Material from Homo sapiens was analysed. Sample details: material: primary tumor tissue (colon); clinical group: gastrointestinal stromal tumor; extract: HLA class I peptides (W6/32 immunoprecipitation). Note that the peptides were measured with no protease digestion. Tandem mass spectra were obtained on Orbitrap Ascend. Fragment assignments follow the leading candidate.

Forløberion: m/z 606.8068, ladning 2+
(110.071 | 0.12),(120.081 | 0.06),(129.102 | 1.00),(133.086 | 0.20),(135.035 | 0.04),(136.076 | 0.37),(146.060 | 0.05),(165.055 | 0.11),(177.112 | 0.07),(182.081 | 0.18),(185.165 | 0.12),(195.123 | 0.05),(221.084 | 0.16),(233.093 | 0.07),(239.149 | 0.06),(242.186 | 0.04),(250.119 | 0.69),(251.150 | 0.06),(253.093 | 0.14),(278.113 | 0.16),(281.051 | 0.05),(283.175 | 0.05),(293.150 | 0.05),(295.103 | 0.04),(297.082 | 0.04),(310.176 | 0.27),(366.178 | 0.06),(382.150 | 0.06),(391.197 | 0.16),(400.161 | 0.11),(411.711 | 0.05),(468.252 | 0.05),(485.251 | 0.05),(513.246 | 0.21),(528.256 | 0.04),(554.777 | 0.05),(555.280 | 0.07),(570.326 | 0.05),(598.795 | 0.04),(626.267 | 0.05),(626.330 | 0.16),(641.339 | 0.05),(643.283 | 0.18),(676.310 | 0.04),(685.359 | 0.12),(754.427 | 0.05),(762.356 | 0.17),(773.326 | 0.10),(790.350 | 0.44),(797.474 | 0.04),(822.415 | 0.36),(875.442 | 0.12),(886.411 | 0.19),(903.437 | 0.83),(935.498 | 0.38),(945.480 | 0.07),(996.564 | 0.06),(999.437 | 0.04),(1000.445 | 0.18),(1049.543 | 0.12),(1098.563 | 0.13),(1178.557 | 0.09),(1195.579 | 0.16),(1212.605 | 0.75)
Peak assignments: y1 182.081; y2 310.176; y4 570.326; y5 685.359; y6 822.415; y6²⁺ 411.711; y7 935.498; y7²⁺ 468.252; y8 1098.563; b2 278.113; b3 391.197; b4 528.256; b5 643.283; b6 790.350; b7 903.437; y2-NH3 293.150; b6-NH3 773.326; b7-NH3 886.411; a2 250.119; a6 762.356; a7 875.442; prec 1212.605; int. LK 242.186; int. LH 251.150; int. HD 253.093; int. LHD 366.178; int. HDF 400.161; int. LHDF 513.246; imm. H 110.071; imm. F 120.081; imm. Y 136.076
Candidate: NYLHDFLKY
Probability: 0.99
Mass error: +1.3 ppm; Explained intensity: 65%; Protein: Mortality factor 4-like protein 1 (MORF4L1, Q9UBU8); Location: 328-336; Observed mass: 1211.599 Da